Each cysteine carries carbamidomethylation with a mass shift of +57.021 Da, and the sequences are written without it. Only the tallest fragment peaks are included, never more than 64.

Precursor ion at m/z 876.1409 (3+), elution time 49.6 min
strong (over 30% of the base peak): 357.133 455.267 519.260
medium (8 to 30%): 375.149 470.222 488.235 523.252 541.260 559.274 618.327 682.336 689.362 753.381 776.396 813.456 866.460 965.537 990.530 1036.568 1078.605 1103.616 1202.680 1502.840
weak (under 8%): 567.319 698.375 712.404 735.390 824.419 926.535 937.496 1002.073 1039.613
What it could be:
1. DTASIAPAVEGIDALVILTSAVPQM[+15.9949]K (confidence 80%)
2. DTASIAPAVEGIDALVILTSAVP[+15.9949]QMK (confidence 10%)
Observed mass: 2625.401 Da
Assignments for the first candidate:
  375.149 b4
  470.222 b5-H2O
  488.235 b5
  519.260 y4
  541.260 b6-H2O
  559.274 b6
  618.327 y5
  689.362 y6
  776.396 y7
  926.535 y9-CH4SO
  990.530 y9
  1039.613 y10-CH4SO
  1103.616 y10
  1202.680 y11

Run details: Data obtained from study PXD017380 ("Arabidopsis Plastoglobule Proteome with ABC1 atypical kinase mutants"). Source organism: Arabidopsis thaliana. Recorded for this sample: strain: Col-0; time: 2.5 weeks growth; medium: soil, 16 hour photoperiod. Proteins were cut into peptides with trypsin. Instrument = Q Exactive.